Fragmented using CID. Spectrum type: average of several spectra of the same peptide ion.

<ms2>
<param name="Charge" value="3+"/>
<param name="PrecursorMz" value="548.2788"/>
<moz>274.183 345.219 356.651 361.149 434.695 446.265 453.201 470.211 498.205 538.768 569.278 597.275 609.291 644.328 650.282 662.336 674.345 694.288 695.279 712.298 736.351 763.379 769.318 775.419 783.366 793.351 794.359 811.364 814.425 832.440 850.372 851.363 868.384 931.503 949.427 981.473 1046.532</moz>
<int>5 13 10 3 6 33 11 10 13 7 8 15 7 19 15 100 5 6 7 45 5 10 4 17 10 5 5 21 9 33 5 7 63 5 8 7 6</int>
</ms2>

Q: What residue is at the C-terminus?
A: R (arginine).

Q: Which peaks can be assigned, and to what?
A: 274.183 y2 | 345.219 y3 | 446.265 y4 | 662.336 y6 | 775.419 y7 | 832.440 y8 | 931.503 y9 | 1046.532 y10 | 361.149 b3 | 498.205 b4 | 597.275 b5 | 712.298 b6 | 356.651 b6++ | 811.364 b7 | 868.384 b8 | 434.695 b8++ | 981.473 b9 | 644.328 y6-H2O | 814.425 y8-H2O | 694.288 b6-H2O | 793.351 b7-H2O | 850.372 b8-H2O | 470.211 a4 | 569.278 a5 | 783.366 a7 | 453.201 internal THVD | 794.359 b7-H2O M+1

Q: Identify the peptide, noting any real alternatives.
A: {"C(cam)VTHVDVGLDTTAVR": "secure"}

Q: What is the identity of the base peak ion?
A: m/z 662.336: y6, the last 6 residues (DTTAVR), charge 1+.

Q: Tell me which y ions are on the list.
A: y2, y3, y4, y6, y7, y8, y9 and y10.